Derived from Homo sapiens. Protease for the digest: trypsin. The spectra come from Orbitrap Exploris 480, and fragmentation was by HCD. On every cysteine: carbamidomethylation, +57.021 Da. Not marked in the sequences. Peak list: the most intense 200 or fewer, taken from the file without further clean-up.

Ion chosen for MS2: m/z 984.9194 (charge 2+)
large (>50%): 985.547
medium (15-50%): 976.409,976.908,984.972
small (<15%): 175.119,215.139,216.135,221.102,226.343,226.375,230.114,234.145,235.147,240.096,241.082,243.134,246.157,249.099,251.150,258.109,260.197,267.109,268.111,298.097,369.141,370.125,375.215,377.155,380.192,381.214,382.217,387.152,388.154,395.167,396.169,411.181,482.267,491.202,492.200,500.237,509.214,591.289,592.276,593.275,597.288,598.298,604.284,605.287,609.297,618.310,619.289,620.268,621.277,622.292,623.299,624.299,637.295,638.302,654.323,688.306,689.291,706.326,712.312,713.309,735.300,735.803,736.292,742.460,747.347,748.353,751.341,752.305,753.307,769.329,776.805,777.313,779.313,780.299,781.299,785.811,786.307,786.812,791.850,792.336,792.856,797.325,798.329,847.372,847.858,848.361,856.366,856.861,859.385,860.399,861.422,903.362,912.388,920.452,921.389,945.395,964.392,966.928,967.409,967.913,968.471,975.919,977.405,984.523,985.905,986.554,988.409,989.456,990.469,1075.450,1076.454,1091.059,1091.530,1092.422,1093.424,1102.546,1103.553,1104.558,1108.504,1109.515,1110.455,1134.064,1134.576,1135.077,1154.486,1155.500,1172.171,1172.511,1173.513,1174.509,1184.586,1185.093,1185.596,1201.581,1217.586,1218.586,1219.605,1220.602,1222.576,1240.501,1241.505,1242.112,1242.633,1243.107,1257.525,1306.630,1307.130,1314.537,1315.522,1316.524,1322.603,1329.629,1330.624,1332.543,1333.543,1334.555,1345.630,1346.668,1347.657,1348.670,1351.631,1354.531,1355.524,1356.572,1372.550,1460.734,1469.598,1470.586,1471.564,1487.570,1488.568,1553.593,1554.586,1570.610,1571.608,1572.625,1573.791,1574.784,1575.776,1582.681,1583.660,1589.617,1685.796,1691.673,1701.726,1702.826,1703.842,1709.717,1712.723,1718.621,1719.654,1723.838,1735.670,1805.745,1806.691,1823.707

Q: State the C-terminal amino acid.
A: Lysine (K)

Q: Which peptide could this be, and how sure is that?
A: QEELHCPSEFDDTFSK
P(correct): 99%

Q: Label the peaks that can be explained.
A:
215.139 internal-EL-CO
216.135 y2-H2O+
230.114 a2+
234.145 y2+
235.147 y2+ isotope
240.096 b2-H2O+
241.082 b2-NH3+
243.134 internal-EL
251.150 internal-LH
258.109 b2+
298.097 internal-HC
369.141 b3-H2O+
370.125 b3-NH3+
380.192 internal-ELH
381.214 y3+
382.217 y3+ isotope
387.152 b3+
388.154 b3+ isotope
411.181 internal-LHC
482.267 y4+
500.237 b4+
597.288 y5+
609.297 a5+
619.289 b5-H2O+
620.268 b5-NH3+
621.277 b5-NH3+ isotope
637.295 b5+
638.302 b5+ isotope
712.312 y6+
713.309 y6+ isotope
735.300 y12++
735.803 y12++ isotope
769.329 a6+
779.313 b6-H2O+
780.299 b6-NH3+
781.299 b6-NH3+ isotope
785.811 b13-H2O++
786.307 b13-NH3++
786.812 b13-NH3++ isotope
791.850 y13++
797.325 b6+
798.329 b6+ isotope
847.858 y14-NH3++
848.361 y14-NH3++ isotope
856.366 y14++
856.861 y14++ isotope
859.385 y7+
964.392 b8-NH3+
975.919 parent-H2O++
976.409 parent-NH3++
976.908 parent-NH3++ isotope
977.405 parent-NH3++ 2nd isotope
1075.450 y9+
1076.454 y9+ isotope
1093.424 b9-NH3+
1110.455 b9+
1172.511 y10+
1173.513 y10+ isotope
1174.509 y10+ 2nd isotope
1240.501 b10-NH3+
1241.505 b10-NH3+ isotope
1257.525 b10+
1314.537 y11-H2O+
1315.522 y11-NH3+
1316.524 y11-NH3+ isotope
1332.543 y11+
1333.543 y11+ isotope
1334.555 y11+ 2nd isotope
1354.531 b11-H2O+
1355.524 b11-NH3+
1372.550 b11+
1469.598 y12+
1487.570 b12+
1488.568 b12+ isotope
1570.610 b13-H2O+
1571.608 b13-NH3+
1572.625 b13-NH3+ isotope
1582.681 y13+
Likely co-fragmented peptide: EHQNIQDLEIENEDLK, charge 2, m/z 983.98; its peaks: y2+ 260.197, b2+ 267.109, b3+ 395.167, b4+ 509.214, y5+ 618.310, b5+ 622.292, y6+ 747.347, y10+ 1217.586